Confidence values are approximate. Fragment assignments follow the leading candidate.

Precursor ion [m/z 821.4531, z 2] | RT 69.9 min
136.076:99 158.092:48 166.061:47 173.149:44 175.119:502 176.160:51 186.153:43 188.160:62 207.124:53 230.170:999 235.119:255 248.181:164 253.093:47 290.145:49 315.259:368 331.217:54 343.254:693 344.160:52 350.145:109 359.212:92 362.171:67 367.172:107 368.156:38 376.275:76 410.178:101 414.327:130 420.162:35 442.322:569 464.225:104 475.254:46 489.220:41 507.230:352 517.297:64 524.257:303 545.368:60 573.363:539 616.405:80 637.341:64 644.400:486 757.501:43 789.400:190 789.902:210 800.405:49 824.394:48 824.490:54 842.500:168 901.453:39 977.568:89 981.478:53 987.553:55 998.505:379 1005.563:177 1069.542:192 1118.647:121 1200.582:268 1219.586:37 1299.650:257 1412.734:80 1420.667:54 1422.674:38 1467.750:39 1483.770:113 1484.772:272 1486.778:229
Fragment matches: {"y1 +R": 175.119, "y2 +D": 290.145, "y4 +PH": 524.257, "y5 +L": 637.341, "y6 +Y": 800.405, "y7 +T": 901.453, "y8 +P": 998.505, "y9 +A": 1069.542, "y10 +M": 1200.582, "y11 +V": 1299.650, "b1 +[TMT6plex]-L": 343.254, "b2 +V": 442.322, "b3 +M": 573.363, "b4 +A": 644.400, "b6 +PT": 842.500, "b7 +Y": 1005.563, "b8 +L": 1118.647, "y1-17": 158.092, "y3-17": 410.178, "y4-17": 507.230, "y8-17": 981.478, "b6-18": 824.490, "b7-18": 987.553, "a1": 315.259, "a2": 414.327, "a3": 545.368, "a4": 616.405, "a7": 977.568, "int PH-28": 207.124, "int PH": 235.119, "int HD": 253.093, "int PTY-18": 344.160, "int PHD": 350.145, "int PTY": 362.171, "int PTYL": 475.254, "imm Y": 136.076, "intact tag": 230.170}
Proposed peptide: [TMT6plex]-LVMAPTYLPHDR
Confidence in the match: very strong
Chemical formula: C72[13C]4H121N18[15N]O19S
Protein: Muscle-specific protein 300 kDa (Msp300, M9MRD1)
Location: 8327-8338
Measured neutral mass: 1640.892 Da
Residues the ladder does not order: P9-H10

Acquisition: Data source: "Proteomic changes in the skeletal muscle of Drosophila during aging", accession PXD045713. Source species: Drosophila melanogaster. Recorded for this sample: run type: fraction series; strain: w1118; material: thorax (skeletal muscle), male; mixed conditions: age 1 week and 8 weeks; fraction: 8. The digest was prepared with trypsin. Tandem mass spectra were obtained on Orbitrap Fusion by means of HCD fragmentation.